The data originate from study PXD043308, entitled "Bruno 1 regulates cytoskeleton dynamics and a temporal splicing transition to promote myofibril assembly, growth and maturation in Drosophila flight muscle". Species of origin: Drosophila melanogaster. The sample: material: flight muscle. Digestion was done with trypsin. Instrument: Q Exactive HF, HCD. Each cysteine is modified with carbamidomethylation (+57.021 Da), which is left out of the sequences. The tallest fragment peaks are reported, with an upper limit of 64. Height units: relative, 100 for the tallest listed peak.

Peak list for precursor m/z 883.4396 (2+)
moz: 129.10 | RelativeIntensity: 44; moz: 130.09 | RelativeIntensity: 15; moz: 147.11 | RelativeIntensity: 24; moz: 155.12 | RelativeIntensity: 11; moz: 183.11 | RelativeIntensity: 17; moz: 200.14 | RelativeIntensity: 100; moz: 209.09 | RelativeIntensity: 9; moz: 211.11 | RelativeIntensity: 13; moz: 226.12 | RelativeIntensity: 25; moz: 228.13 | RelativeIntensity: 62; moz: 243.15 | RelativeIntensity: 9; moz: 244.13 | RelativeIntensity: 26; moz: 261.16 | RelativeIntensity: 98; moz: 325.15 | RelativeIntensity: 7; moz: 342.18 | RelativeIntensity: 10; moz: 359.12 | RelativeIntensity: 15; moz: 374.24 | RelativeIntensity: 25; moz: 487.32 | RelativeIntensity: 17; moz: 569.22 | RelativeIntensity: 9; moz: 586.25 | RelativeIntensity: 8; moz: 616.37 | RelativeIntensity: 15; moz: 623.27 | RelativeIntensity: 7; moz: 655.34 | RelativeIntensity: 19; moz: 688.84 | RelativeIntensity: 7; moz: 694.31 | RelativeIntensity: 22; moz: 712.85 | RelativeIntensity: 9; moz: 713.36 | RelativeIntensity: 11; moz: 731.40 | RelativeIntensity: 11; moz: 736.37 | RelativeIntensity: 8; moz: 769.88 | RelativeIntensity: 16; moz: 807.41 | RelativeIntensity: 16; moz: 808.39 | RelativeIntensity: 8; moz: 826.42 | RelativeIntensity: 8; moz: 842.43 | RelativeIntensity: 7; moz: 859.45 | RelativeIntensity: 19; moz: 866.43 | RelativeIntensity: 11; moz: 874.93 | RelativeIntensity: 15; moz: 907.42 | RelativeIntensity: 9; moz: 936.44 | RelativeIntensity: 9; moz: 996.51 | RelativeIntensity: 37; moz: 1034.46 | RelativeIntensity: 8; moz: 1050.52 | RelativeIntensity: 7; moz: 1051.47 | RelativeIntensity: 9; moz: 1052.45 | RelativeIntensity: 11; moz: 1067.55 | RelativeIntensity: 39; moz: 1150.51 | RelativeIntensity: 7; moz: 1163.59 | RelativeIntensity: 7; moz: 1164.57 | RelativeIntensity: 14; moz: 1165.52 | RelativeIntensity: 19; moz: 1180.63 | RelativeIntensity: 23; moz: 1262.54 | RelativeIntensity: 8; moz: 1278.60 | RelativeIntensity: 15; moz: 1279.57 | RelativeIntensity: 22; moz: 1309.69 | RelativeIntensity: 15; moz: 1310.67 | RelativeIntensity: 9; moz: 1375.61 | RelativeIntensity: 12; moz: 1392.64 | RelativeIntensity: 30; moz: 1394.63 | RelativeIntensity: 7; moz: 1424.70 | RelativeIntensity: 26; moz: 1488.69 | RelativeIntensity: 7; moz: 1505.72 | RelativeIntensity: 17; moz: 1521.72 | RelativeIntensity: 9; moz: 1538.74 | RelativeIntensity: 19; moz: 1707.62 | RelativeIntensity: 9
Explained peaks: y1 +K 147.11, y2 +N 261.16, y3 +I 374.24, y4 +L 487.32, y5 +E 616.37, y6 +D 731.40, y7 +Q 859.45, y8 +H 996.51, y9 +A 1067.55, y10 +I 1180.63, y11 +E 1309.69, y11²⁺ 655.34, y12 +D 1424.70, y12²⁺ 712.85, y13 +N 1538.74, y13²⁺ 769.88, y14²⁺ +L 826.42, b2 +NL 228.13, b3 +N 342.18, b5 +DE 586.25, b8 +IAH 907.42, b10 +QD 1150.51, b11 +E 1279.57, b12 +L 1392.64, b13 +I 1505.72, y1-H2O 129.10, y1-NH3 130.09, y2-H2O 243.15, y2-NH3 244.13, y7-NH3 842.43, y9-NH3 1050.52, y10-NH3 1163.59, y13-NH3 1521.72, b2-NH3 211.11, b3-NH3 325.15, b5-NH3 569.22, b11-NH3 1262.54, b12-NH3 1375.61, b13-NH3 1488.69, a2 200.14, parent-NH3²⁺ 874.93, internal NDE 359.12, y12²⁺ M+1 713.36
ID: NLNDEIAHQDELINK, confident, 99%
Modified residues: none | Molecular formula: C74H120N22O28 | Calculated mass: 1764.8642 Da | Backbone bonds with an ion: 14 of 14 | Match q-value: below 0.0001 | Neutral mass: 1764.865 Da | Residues whose order the peaks leave open: none